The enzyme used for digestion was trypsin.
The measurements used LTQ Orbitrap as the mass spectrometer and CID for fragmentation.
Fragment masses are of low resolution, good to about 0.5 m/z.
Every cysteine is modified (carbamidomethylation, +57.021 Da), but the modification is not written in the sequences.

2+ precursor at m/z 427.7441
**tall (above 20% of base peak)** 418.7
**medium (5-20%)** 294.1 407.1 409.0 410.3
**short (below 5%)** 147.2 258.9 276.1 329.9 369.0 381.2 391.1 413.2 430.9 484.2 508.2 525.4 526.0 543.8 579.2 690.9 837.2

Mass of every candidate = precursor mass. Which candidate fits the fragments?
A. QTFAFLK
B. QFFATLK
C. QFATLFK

C

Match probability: 99%
Annotation: p-H2O++ = 418.7; y(3)+ = 407.1; y(2)+ = 294.1; y(5)+ = 579.2; y(4)+ = 508.2; b(4)-NH3+ = 430.9